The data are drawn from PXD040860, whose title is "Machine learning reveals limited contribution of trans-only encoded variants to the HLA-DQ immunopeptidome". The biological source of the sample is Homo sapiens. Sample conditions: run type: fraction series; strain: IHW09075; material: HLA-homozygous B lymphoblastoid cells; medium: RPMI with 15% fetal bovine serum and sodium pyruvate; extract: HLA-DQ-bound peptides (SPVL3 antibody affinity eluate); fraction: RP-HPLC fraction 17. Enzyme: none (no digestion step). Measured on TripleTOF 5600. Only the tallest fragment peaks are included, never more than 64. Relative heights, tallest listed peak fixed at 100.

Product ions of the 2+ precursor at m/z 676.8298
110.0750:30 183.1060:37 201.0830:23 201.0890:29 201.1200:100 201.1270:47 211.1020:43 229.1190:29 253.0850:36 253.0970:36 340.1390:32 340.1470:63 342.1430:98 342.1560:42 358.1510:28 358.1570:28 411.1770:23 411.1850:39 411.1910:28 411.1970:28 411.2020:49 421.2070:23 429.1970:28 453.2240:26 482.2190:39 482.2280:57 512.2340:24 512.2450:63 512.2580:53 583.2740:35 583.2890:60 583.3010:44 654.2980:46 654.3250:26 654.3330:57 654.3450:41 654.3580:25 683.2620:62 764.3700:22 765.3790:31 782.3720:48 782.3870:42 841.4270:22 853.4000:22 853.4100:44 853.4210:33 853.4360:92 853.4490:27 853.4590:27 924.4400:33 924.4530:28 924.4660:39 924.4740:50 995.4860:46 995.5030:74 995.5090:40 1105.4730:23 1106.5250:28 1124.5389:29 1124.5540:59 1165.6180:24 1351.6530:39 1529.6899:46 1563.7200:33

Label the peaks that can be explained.
ion	m/z
a2	201.1200
b2-18	211.1020
b2	229.1190
b3-18	340.1470
y3	342.1430
b3	358.1570
b4-18	411.1850
b4	429.1970
b5-18	482.2280
y5	512.2450
y6	583.2890
y7	654.3250
y8-18	764.3700
y8-17	765.3790
y8	782.3720
b9	841.4270
y9	853.4210
y10	924.4530
y11	995.4860
y12-18	1106.5250
y12	1124.5389

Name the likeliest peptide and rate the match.
EVEAAAQAAGIHDA [99%]

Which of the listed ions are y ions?
y3, y5, y6, y7, y8, y9, y10, y11 and y12.